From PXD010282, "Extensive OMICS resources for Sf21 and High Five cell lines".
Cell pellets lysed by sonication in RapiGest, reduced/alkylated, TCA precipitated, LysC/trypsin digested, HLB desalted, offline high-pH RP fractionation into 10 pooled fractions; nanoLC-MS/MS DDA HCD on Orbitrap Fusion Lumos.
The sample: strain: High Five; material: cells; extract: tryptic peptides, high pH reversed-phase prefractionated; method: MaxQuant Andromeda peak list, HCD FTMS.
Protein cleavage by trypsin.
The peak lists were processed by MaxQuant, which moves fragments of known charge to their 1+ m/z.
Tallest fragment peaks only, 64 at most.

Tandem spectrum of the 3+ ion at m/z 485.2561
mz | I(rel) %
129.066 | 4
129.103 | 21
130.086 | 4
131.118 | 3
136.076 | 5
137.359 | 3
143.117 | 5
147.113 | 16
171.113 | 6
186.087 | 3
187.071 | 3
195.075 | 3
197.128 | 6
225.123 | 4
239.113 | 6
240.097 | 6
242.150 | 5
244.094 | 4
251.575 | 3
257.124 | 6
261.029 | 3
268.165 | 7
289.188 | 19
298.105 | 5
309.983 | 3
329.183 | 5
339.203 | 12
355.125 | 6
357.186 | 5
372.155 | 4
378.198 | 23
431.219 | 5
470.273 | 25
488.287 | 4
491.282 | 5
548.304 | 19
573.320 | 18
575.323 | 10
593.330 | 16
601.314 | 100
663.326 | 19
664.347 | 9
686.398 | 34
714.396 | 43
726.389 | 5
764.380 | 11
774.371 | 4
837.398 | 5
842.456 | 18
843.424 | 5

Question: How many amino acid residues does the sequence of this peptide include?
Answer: 14 amino acid residues.

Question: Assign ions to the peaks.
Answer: 129.103 -> y1-H2O | 130.086 -> y1-NH3 | 136.076 -> imm Y | 147.113 -> y1 | 378.198 -> y4 | 431.219 -> y9(2+) | 488.287 -> b4-H2O | 491.282 -> y5 | 548.304 -> y6 | 575.323 -> b5-H2O | 593.330 -> b5 | 663.326 -> y7 | 764.380 -> y8 | 843.424 -> y9-H2O

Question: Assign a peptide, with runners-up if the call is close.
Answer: KLYTSPTDGLSGSK (almost certain, 99%)

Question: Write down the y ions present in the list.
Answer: y1, y4, y5, y6, y7, y8 and y9.

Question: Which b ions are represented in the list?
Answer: b5.

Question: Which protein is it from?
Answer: Calcium-transporting ATPase (LOC113498289, A0A7E5W0D9, Trichoplusia ni), residues 45 to 58.